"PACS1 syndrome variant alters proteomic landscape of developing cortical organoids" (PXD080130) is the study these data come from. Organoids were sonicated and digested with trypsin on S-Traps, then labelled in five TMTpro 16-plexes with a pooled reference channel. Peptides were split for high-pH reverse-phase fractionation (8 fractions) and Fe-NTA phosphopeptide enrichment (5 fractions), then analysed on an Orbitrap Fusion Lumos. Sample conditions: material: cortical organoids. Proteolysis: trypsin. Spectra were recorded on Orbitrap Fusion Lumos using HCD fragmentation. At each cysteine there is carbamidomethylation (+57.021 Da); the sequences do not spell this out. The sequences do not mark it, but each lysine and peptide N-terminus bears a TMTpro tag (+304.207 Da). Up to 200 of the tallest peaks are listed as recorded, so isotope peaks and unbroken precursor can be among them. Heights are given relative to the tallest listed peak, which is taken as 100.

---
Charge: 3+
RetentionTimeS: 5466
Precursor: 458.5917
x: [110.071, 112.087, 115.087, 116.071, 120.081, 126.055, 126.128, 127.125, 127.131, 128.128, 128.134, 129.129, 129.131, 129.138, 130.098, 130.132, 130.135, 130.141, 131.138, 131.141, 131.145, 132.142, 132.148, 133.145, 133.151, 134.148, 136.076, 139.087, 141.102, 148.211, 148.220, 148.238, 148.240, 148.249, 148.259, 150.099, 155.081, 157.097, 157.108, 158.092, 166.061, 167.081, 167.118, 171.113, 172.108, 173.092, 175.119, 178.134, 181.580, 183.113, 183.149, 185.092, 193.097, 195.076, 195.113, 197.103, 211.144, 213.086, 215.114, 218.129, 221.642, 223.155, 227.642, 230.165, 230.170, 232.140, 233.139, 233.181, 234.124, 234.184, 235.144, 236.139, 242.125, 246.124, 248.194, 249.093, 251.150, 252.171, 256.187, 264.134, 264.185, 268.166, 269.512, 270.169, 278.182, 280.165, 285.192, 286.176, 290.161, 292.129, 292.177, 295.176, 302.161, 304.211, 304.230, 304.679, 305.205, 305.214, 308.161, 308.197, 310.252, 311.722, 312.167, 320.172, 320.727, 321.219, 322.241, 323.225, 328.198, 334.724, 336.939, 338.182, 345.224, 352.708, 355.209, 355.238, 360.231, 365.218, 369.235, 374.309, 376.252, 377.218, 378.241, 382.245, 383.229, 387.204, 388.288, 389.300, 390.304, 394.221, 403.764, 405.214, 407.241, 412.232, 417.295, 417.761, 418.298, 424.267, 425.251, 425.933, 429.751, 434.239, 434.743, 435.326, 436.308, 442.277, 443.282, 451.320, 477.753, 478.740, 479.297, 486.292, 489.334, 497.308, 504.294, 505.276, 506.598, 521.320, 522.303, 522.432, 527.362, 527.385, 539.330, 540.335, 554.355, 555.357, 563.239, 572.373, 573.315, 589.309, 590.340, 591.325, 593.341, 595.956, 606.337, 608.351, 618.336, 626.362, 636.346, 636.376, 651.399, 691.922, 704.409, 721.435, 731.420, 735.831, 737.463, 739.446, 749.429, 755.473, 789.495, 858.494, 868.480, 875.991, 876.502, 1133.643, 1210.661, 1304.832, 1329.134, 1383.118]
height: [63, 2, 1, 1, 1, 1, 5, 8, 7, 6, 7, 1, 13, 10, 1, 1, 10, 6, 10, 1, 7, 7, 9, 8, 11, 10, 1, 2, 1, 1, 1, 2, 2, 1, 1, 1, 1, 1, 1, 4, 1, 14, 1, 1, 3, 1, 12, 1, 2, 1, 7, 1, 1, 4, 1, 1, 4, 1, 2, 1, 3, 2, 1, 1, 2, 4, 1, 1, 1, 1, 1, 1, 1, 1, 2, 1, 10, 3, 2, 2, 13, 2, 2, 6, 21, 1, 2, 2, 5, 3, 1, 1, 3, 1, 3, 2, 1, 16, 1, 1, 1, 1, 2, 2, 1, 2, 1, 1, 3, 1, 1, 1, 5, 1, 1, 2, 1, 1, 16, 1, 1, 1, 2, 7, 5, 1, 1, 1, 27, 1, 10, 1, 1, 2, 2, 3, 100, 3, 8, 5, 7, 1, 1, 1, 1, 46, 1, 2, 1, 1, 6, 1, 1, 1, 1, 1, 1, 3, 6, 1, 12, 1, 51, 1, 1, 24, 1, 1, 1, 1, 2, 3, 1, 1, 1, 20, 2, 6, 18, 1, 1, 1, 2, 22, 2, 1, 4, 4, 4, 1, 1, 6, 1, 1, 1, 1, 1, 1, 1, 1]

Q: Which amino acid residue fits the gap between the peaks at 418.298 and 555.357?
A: Gap: 137.059 | Match: histidine (H) | Residue mass: 137.059

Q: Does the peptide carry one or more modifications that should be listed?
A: Yes, modified as follows: phosphorylation on S4.

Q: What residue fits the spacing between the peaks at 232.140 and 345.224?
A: The separation is 113.084, consistent with leucine or isoleucine (L/I) at residue mass 113.084.

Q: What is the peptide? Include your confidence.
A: {"LHLS(+79.97)PPLGR": "99%"}

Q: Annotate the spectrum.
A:
175.119	y1
232.140	y2
345.224	y3
442.277	y4
221.642	y4 2+
539.330	y5
270.169	y5 2+
478.740	y8 2+
418.298	b1
555.357	b2
278.182	b2 2+
334.724	b3 2+
157.108	y1-H2O
158.092	y1-NH3
215.114	y2-NH3
328.198	y3-NH3
424.267	y4-H2O
425.251	y4-NH3
522.303	y5-NH3
608.351	y6-H3PO4
304.679	y6-H3PO4 2+
721.435	y7-H3PO4
858.494	y8-H3PO4
429.751	y8-H3PO4 2+
737.463	b4-H3PO4
369.235	b4-H3PO4 2+
417.761	b5-H3PO4 2+
591.325	b8-H2O 2+
390.304	a1
527.362	a2
425.933	precursor-H3PO4 3+
167.118	int. PP-CO
171.113	int. LG
183.149	int. PL-CO
195.113	int. PP
211.144	int. PL
223.155	int. HL-CO
251.150	int. HL
268.166	int. PLG
308.197	int. PPL
365.218	int. PPLG
110.071	imm. H
112.087	imm. R-NH3
305.214	intact tag
126.128	reporter ion
127.125	reporter ion
127.131	reporter ion
128.128	reporter ion
128.134	reporter ion
129.129	reporter ion
129.131	reporter ion
129.138	reporter ion
130.132	reporter ion
130.135	reporter ion
130.141	reporter ion
131.138	reporter ion
131.141	reporter ion
131.145	reporter ion
132.142	reporter ion
132.148	reporter ion
133.145	reporter ion
133.151	reporter ion
134.148	reporter ion
443.282	y4 isotope
540.335	y5 isotope

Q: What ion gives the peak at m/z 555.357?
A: At m/z 555.357: b2, corresponding to the first 2 residues (LH), charge 1+.

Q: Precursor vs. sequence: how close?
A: From the calculated m/z, 458.5924, an error of -1.5 ppm follows.

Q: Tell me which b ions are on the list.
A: b1, b2 and b3.